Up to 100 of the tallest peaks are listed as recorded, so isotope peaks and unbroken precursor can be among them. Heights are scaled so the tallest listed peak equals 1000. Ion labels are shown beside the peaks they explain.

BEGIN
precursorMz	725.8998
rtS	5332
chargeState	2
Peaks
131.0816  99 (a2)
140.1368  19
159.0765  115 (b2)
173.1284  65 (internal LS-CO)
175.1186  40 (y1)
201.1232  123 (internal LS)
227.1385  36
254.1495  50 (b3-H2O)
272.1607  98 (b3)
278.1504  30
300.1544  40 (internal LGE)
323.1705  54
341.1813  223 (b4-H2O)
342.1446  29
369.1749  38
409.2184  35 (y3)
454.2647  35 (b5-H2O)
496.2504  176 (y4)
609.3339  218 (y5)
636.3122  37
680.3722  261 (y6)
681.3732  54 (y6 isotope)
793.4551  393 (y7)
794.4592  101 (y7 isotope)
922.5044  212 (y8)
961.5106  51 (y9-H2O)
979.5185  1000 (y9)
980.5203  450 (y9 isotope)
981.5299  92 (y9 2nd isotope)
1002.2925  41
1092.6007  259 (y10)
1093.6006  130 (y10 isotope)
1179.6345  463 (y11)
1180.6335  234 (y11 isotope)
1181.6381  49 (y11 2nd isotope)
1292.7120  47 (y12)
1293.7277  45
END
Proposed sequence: SALSLGELALSFSR (very strong)
PTMs: none; Elemental formula: C64H107N17O21; Calculated monoisotopic mass: 1449.7827 Da; Share of listed intensity explained: 94%; Precursor neutral mass: 1449.785 Da; Cleavage: one end was not made by the enzyme; Order not fixed by the main ion series: S1-A2, F12-S13

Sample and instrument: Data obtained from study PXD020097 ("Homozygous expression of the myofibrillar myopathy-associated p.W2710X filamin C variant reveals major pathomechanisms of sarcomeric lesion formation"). In terms of species, the sample is from Mus musculus. Conditions of this sample: material: soleus muscle fiber sarcoplasm, laser-microdissected; extract: tryptic digest. Enzymatic digestion was performed using trypsin. Analysis was carried out on Q Exactive.